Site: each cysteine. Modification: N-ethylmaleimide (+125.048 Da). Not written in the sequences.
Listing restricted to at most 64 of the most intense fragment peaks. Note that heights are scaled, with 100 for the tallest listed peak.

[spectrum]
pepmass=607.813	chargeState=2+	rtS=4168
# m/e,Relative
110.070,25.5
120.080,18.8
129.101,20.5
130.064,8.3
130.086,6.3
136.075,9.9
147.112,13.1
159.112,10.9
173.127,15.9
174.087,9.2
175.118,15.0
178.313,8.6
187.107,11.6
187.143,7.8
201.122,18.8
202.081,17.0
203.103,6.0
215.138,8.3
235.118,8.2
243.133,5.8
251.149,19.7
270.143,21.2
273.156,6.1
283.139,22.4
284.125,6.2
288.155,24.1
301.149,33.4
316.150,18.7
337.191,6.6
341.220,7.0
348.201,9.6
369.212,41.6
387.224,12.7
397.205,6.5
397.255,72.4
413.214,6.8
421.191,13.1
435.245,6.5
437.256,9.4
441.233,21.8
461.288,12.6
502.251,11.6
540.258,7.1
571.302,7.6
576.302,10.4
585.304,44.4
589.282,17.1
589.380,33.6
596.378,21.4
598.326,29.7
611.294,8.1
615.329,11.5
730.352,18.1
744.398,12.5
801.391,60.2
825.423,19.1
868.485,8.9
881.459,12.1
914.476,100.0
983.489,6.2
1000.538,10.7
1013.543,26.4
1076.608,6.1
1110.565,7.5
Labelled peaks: 914.476 y7 | 801.391 y6 | 301.149 b3 | 1013.543 y8 | 283.139 b3-H2O | 730.352 y5 | 202.081 b2 | 175.118 y1 | 615.329 y4 | 174.087 a2 | 397.205 b4-NH3 | 284.125 b3-NH3 | 273.156 a3
Peptide candidates:
1) NSVLADCLVR, probability 0.99
Elemental formula: C51H87N15O17S
Theoretical neutral mass: 1213.6125 Da
Backbone bonds with an ion: 6 of 9
Precursor neutral mass: 1213.611 Da
Residues the ladder does not order: N1-S2, C7-V9

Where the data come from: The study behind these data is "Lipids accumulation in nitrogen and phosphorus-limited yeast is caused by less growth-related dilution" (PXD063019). The study covers Yarrowia lipolytica and Rhodotorula toruloides. Sample conditions: strain: IFO0880; material: cells; method: label-free data-dependent acquisition, Orbitrap Fusion Lumos. Digestion protease: trypsin. Fragmentation by HCD.